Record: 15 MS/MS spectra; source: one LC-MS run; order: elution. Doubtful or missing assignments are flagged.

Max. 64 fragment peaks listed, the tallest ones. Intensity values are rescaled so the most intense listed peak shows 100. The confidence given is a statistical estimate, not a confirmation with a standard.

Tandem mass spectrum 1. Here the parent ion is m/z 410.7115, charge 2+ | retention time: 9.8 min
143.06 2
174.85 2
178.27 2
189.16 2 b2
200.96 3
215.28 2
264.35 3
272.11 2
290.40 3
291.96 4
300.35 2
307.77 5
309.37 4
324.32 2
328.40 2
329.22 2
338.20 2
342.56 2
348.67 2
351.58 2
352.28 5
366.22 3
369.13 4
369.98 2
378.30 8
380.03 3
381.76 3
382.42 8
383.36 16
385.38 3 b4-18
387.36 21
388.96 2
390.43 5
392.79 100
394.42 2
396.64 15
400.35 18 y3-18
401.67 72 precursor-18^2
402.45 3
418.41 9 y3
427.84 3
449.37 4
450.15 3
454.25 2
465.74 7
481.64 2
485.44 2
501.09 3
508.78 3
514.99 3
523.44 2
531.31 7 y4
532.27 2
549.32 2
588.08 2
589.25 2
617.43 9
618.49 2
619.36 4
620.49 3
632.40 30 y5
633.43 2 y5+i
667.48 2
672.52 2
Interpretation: STTIENR, probability 0.70

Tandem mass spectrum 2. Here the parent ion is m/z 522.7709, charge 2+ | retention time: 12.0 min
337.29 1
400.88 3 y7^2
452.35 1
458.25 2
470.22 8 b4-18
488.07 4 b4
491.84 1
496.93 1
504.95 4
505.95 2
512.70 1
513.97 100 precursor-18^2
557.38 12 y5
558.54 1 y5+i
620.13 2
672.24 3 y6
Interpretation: EDKDPTLAR, probability 0.85
Matched intensity: 90%
Species: Anaerotignum neopropionicum

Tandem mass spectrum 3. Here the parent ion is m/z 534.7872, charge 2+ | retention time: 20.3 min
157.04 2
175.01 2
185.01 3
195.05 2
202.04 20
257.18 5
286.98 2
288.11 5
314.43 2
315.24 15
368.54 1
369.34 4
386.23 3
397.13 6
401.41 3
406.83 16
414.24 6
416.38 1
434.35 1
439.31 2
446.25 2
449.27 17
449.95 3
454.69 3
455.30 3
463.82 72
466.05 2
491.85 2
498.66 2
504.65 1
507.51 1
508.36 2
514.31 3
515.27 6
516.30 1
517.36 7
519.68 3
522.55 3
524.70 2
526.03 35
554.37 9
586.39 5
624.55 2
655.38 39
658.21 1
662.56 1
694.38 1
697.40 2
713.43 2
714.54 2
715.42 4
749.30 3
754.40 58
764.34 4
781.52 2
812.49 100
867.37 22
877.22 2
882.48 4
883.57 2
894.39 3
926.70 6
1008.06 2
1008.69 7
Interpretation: no peptide assigned

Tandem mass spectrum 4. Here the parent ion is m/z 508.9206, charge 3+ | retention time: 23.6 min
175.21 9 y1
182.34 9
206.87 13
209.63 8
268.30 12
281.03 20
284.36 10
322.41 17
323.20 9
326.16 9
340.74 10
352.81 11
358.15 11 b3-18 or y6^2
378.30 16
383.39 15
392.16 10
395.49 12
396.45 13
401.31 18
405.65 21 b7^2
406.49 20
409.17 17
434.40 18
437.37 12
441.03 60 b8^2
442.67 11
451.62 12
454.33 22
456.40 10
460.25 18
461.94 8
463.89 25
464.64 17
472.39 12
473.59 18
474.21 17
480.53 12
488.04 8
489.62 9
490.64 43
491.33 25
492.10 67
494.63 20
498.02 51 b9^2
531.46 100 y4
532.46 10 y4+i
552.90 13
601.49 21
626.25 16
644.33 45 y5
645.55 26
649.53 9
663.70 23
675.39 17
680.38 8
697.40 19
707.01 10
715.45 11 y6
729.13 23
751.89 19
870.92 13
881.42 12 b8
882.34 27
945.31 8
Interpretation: C[Carbamidomethyl]SKYEAAALENIR, probability 0.85
Matched intensity: 27%
Species: Anaerotignum neopropionicum

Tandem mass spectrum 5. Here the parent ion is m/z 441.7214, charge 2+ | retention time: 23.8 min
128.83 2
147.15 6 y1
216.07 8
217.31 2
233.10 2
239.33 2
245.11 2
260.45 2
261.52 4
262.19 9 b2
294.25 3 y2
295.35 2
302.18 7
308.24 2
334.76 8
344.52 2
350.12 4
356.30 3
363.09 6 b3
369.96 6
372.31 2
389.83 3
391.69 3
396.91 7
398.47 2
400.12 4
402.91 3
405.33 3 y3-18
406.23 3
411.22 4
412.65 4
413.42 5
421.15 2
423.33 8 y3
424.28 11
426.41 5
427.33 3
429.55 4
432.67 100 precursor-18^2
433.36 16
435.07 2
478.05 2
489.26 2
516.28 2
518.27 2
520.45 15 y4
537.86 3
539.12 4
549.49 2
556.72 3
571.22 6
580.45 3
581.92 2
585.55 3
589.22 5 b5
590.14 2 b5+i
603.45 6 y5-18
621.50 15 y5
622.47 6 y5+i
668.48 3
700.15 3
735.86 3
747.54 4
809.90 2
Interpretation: FNTPEFK, probability 0.75

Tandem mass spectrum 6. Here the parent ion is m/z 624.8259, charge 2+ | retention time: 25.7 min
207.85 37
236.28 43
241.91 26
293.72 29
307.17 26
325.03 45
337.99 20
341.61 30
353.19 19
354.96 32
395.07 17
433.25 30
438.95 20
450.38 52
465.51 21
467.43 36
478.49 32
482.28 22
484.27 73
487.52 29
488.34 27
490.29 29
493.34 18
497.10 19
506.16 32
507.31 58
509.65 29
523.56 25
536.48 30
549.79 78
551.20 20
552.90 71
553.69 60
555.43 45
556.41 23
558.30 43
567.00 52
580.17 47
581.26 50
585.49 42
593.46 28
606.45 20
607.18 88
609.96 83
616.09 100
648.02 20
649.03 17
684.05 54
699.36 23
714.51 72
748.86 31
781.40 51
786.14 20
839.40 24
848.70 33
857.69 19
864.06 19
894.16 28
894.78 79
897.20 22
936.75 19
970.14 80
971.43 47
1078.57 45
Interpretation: no reliable match

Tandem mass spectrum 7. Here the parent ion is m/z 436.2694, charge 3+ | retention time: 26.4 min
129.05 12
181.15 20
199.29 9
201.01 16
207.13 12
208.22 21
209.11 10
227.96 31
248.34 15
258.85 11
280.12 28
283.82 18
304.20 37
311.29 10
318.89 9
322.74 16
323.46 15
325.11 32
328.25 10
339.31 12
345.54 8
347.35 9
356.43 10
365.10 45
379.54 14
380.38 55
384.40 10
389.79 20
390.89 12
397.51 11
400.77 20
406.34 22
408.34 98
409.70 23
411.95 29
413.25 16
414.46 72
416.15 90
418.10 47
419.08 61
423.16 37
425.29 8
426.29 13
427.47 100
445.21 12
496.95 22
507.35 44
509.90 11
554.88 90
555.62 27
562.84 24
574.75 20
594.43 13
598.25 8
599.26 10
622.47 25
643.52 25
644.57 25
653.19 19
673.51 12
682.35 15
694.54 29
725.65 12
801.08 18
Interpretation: none found

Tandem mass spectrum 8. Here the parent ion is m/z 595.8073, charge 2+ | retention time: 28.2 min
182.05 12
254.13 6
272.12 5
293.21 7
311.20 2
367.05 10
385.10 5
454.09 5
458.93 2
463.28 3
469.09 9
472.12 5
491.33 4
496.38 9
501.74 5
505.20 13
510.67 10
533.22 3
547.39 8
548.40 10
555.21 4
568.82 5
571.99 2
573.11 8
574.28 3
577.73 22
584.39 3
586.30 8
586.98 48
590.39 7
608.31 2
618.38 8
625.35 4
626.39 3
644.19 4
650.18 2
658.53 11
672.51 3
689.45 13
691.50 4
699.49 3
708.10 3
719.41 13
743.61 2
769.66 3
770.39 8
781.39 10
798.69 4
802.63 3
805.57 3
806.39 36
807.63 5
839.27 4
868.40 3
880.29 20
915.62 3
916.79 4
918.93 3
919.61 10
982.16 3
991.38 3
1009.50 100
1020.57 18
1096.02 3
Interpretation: no reliable match

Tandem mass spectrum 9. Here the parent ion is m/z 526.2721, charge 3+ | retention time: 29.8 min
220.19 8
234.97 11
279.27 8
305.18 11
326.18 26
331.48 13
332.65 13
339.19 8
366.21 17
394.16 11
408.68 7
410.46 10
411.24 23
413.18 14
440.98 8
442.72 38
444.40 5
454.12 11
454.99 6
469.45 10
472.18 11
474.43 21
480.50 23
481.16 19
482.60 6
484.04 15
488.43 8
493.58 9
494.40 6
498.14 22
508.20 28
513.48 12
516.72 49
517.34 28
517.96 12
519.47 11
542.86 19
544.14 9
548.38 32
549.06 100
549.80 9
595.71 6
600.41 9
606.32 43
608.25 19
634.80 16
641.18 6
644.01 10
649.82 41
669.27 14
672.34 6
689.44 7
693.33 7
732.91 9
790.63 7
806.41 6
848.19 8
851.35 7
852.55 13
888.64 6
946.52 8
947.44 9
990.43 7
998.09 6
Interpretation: unassigned

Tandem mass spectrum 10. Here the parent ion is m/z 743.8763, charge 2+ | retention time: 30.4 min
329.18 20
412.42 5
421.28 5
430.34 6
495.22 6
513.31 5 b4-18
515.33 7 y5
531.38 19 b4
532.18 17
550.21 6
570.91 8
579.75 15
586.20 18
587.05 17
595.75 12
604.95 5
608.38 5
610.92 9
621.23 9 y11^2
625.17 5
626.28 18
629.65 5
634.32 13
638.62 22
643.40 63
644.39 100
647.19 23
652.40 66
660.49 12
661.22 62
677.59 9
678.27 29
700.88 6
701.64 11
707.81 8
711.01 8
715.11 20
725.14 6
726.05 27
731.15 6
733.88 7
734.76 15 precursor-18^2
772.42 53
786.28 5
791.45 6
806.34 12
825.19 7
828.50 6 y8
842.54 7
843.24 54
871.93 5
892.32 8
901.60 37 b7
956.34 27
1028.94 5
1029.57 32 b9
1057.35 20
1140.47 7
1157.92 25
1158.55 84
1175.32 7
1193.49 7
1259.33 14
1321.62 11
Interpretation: MDRQQQNAGVIAR, probability 0.70

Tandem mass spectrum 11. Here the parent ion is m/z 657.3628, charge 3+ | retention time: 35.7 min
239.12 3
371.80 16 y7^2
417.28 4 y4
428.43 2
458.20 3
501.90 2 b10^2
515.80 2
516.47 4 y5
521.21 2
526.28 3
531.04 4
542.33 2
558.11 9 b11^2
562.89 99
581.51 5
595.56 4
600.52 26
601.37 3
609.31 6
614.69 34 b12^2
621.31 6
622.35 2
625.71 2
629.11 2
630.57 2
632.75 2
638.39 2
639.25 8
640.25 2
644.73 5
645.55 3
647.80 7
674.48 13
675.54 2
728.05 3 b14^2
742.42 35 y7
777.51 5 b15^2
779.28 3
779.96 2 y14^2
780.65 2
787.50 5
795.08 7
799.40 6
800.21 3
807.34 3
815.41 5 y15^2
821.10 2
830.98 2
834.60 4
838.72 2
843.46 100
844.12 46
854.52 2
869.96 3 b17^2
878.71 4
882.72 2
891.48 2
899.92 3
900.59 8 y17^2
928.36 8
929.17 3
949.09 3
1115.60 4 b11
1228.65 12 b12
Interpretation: GLGIAC[Carbamidomethyl]HPPVLIPEVGQGR, probability 0.98
Matched intensity: 25%

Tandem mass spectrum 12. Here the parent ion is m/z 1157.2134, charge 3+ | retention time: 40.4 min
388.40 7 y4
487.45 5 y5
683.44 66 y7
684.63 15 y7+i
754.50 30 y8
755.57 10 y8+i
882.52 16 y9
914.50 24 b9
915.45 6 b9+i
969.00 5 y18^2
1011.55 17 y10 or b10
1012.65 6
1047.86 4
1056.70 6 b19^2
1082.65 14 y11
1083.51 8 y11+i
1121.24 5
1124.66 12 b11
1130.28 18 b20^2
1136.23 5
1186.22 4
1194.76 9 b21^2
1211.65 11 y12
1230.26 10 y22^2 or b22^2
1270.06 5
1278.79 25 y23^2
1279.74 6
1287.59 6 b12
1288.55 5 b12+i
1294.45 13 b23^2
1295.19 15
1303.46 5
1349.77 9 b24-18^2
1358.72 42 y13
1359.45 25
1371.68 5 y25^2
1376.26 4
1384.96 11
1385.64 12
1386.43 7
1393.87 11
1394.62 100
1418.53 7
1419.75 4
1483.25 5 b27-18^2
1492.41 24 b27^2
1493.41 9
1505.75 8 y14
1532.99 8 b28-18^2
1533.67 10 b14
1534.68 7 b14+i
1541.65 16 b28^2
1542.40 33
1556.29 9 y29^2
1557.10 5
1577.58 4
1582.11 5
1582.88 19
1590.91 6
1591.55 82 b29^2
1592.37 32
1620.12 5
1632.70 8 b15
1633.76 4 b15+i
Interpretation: TKEPGSQGEPLYMDVC[Carbamidomethyl]TAM[Oxidation]FEAEQAPVVVGGR, probability 0.99
Matched intensity: 62%
Species: Anaerotignum neopropionicum

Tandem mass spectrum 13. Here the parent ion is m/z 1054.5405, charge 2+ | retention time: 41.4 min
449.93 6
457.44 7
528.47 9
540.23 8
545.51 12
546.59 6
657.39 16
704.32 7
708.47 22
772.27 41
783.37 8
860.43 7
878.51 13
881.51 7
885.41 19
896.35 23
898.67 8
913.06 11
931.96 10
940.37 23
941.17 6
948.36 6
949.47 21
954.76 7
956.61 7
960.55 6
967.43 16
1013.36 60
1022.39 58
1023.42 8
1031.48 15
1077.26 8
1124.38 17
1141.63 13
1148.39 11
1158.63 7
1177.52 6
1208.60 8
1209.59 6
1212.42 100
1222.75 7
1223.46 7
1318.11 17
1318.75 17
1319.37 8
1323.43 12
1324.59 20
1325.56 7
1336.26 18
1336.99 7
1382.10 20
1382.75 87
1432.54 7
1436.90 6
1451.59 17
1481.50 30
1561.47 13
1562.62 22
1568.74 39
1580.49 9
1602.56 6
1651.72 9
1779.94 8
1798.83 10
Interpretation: no reliable match

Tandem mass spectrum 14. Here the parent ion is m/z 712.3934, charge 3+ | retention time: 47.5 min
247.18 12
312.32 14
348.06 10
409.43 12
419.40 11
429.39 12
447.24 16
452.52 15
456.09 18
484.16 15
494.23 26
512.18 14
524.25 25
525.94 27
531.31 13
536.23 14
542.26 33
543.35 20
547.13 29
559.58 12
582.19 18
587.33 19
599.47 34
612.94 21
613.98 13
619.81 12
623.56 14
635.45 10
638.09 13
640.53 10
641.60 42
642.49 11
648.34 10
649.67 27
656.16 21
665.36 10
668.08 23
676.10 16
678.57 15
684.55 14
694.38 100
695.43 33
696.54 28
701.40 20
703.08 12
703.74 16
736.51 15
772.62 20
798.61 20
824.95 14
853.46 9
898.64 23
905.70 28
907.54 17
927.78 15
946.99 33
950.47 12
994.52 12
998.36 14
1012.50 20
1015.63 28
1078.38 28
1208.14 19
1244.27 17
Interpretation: no confident match

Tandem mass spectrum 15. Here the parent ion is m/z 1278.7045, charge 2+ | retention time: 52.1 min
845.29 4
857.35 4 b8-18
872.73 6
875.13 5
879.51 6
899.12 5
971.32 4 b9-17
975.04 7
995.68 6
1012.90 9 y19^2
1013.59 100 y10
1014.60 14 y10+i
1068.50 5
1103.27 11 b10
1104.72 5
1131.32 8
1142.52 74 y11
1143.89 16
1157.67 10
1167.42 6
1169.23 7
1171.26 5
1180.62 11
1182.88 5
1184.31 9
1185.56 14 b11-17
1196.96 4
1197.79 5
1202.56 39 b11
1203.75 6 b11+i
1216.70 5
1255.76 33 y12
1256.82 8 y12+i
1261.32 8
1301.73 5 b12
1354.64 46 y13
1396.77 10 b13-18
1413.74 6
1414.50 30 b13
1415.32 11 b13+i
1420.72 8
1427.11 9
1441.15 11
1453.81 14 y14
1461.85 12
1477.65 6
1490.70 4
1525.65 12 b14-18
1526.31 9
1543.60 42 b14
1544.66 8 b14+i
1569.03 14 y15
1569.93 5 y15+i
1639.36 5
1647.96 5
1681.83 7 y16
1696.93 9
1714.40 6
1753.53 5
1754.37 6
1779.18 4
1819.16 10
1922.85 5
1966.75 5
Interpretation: VVEGFNQTLDVVIEPINAASATLR, probability 0.90
Matched intensity: 66%

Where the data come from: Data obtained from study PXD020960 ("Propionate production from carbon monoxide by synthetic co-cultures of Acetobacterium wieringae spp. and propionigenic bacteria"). Organisms in this study: Acetobacterium wieringae and Anaerotignum neopropionicum DSM 3847. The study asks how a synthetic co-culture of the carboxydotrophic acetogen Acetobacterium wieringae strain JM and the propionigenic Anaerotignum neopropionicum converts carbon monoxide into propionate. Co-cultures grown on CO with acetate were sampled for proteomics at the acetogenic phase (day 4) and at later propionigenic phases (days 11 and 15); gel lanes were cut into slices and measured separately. Experimental condition: strain: Acetobacterium wieringae strain JM + Anaerotignum neopropionicum DSM 3847; material: cell pellet; treatment: carbon monoxide with 20 mM acetate; medium: basal medium with 1 mM formate, 0.1 g/L yeast extract, 20 mM acetate, CO/N2/CO2 (50:30:20) headspace; time: day 15; extract: SDS lysate, in-gel trypsin digest; fraction: gel slice 1. Proteins were subjected to digestion with trypsin. Acquisition: CID on LTQ Orbitrap. Fragment m/z values are accurate only to about 0.5.